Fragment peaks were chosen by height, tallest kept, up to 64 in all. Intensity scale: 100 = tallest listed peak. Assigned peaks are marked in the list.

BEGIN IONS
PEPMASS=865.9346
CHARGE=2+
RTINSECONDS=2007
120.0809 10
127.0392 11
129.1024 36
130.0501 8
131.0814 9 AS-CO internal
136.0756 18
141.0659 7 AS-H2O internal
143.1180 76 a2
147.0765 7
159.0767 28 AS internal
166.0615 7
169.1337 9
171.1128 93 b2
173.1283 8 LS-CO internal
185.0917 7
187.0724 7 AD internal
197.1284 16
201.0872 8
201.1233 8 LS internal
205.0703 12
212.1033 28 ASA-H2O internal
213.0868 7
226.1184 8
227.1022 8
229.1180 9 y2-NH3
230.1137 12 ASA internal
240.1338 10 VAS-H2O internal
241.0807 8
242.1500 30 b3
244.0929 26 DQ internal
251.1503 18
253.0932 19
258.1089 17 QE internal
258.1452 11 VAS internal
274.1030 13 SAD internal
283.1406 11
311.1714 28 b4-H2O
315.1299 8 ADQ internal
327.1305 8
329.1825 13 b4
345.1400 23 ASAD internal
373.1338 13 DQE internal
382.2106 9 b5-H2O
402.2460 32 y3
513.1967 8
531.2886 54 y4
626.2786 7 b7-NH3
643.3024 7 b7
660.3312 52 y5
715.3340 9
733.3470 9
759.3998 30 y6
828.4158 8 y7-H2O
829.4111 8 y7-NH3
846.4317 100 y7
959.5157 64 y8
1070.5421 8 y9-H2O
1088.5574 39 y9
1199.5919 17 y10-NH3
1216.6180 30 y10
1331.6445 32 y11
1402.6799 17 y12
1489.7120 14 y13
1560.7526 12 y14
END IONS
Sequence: AVASADQELSVEERNL, 99%
Modifications: none | Chemical formula: C71H119N21O29 | Error: +3.7 ppm | Order taken from the database: A1-V2, R14-L16

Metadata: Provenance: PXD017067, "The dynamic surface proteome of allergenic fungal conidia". Live conidia washed in ammonium bicarbonate, shaved with trypsin for 5 min, filtered and dried; secreted proteins purified by C4 SPE and digested. Nano-RSLC C18 reversed-phase, Q Exactive Plus/HF, positive mode, Top10 DDA with HCD. Recorded for this sample: organism: Alternaria alternata; material: resting conidia. For digestion, trypsin was used.